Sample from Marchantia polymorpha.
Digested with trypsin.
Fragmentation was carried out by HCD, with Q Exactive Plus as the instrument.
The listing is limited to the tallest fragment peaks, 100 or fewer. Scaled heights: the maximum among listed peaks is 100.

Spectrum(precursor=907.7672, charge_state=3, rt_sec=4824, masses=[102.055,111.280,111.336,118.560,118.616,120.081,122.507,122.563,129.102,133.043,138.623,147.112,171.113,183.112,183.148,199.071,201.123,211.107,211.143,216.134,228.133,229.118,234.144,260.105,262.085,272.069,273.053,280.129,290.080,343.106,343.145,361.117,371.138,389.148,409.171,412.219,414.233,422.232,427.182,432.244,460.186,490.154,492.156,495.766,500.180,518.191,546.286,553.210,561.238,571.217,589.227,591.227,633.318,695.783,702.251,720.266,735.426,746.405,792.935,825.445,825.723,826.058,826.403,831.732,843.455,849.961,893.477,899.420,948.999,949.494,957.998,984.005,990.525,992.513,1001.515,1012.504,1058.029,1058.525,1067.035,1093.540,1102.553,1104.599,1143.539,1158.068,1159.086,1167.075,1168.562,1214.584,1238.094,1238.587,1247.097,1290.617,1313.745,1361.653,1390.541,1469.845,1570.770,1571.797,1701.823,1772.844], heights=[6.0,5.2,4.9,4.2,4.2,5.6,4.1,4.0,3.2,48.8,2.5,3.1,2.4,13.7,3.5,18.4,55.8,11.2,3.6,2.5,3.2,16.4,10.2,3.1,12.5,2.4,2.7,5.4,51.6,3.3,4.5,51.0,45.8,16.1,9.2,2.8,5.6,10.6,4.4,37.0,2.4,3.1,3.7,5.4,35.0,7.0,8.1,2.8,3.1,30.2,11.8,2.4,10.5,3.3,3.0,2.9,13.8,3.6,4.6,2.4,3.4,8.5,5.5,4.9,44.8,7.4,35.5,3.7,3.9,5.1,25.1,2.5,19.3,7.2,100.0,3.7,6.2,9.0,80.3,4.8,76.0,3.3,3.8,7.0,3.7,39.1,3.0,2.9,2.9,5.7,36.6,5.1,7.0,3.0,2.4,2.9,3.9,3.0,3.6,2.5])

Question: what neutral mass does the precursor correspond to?
2720.280 Da, where the mass equals 3 times (m/z − 1.00728).

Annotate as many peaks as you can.
147.112 (y1+), 234.144 (y2+), 432.244 (y4+), 546.286 (y5+), 633.318 (y6+), 746.405 (y7+), 843.455 (y8+), 422.232 (y8++), 990.525 (y9+), 495.766 (y9++), 1313.745 (y12+), 1469.845 (y13+), 735.426 (y13++), 792.935 (y14++), 849.961 (y15++), 893.477 (y16++), 957.998 (y17++), 1001.515 (y18++), 1067.035 (y19++), 1102.553 (y20++), 1167.075 (y21++), 1247.097 (y22++), 831.732 (y22+++), 229.118 (b2+), 389.148 (b3+), 518.191 (b4+), 589.227 (b5+), 720.266 (b6+), 129.102 (y1-H2O+), 216.134 (y2-H2O+), 414.233 (y4-H2O+), 825.445 (y8-H2O+), 948.999 (y17-H2O++), 992.513 (y18-H2O++), 1058.029 (y19-H2O++), 1058.525 (y19-NH3++), 1093.540 (y20-H2O++), 1158.068 (y21-H2O++), 1238.094 (y22-H2O++), 1238.587 (y22-NH3++), 211.107 (b2-H2O+), 371.138 (b3-H2O+), 500.180 (b4-H2O+), 571.217 (b5-H2O+), 702.251 (b6-H2O+), 1390.541 (b12-H2O+), 102.055 (a1+), 201.123 (a2+), 183.148 (int PI-CO), 211.143 (int PI), 260.105 (int VC(cam)), 262.085 (int C(cam)E-CO), 272.069 (int C(cam)E-H2O), 290.080 (int C(cam)E), 343.106 (int C(cam)EA-H2O), 361.117 (int C(cam)EA), 412.219 (int PLSN), 460.186 (int VC(cam)EA), 492.156 (int C(cam)EAM), 120.081 (F immonium), 133.043 (C(cam) immonium), 949.494 (y17-H2O++ isotope)

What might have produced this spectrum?
1. EVC(cam)EAMSESNDRPIIFPLSNPTSK: 0.99